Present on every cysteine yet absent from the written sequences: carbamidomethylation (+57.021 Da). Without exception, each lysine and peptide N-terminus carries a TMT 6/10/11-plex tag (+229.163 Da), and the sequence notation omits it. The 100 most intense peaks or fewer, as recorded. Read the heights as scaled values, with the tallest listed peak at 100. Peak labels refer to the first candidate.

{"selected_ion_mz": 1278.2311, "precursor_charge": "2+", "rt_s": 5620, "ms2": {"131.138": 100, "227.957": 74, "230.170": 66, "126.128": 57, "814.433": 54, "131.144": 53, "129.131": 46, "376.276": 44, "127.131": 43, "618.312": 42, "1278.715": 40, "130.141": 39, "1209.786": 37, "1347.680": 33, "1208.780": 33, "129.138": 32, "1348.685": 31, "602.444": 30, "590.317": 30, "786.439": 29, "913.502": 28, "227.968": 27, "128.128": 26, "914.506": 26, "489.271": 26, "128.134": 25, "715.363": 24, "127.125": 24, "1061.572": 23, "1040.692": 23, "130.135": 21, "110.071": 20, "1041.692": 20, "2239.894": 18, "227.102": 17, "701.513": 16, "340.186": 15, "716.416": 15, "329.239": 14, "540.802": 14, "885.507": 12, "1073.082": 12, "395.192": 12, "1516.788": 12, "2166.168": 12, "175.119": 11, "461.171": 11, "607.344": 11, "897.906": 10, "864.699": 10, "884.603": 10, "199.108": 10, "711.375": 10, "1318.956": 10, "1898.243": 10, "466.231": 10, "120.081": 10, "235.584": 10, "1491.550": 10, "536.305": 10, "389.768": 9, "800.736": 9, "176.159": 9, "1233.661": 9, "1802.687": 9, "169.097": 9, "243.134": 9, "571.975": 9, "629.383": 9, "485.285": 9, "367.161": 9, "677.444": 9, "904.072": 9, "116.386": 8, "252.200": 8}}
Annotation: y1 (376.276) | y3 (602.444) | y4 (701.513) | y7 (1040.692) | y9 (1208.780) | b1 (329.239) | b2 (489.271) | b3 (618.312) | b4 (715.363) | b5 (814.433) | b6 (913.502) | b10 (1347.680) | a3 (590.317) | a5 (786.439) | a6 (885.507) | internal PEI (340.186) | internal PAPE (395.192) | internal PAPEIV (607.344) | F immonium (120.081) | tag ion (230.170) | tag reporter (126.128) | tag reporter (127.125) | tag reporter (127.131) | tag reporter (128.128) | tag reporter (128.134) | tag reporter (129.131) | tag reporter (129.138) | tag reporter (130.135) | tag reporter (130.141) | tag reporter (131.138) | tag reporter (131.144) | b6 M+1 (914.506) | y7 M+1 (1041.692) | y9 M+1 (1209.786) | b10 M+1 (1348.685)
Rank 1: VCEPVVFTADPAPEIVLLK
Confidence in the match: 0.99
PTMs: only the fixed ones | Chemical formula: C113[13C]8H197N23[15N]2O32S | Calculated mass: 2554.4486 Da | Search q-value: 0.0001 | Protein: Protein Obscurin (Obsc, A8DYP0) | Protein positions: 1933-1951 | Species: Drosophila melanogaster | Observed mass: 2554.448 Da | Order taken from the database: F7-D10, P11-A12, P13-I15

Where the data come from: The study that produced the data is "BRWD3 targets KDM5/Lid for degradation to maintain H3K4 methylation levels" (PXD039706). Sampled organism(s): Drosophila melanogaster. The peptides come from proteins digested with trypsin. Recorded with HCD fragmentation (instrument: Orbitrap Fusion).